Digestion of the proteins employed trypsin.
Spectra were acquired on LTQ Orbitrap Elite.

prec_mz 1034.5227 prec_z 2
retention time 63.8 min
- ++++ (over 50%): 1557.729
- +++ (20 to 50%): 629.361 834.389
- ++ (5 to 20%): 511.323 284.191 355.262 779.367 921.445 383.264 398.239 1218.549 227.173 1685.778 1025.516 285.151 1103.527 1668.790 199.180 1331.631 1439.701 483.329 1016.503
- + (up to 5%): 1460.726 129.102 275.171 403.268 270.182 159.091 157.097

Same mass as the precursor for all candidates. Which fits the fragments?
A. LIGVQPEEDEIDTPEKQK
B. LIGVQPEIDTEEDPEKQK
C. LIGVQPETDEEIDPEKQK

Best fit: B

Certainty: 0.99
Ion assignments: 129.102: y1-H2O, 157.097: int GV, 199.180: a2, 227.173: b2, 270.182: int IGV, 275.171: y2, 284.191: b3, 383.264: b4, 398.239: int IGVQ, 403.268: y3, 483.329: a5, 511.323: b5, 629.361: y5, 779.367: y13++, 834.389: y14-H2O++, 921.445: y16++, 1025.516: precursor-H2O++, 1103.527: y9, 1218.549: y10, 1331.631: y11, 1439.701: b13, 1557.729: y13, 1668.790: y14-NH3, 1685.778: y14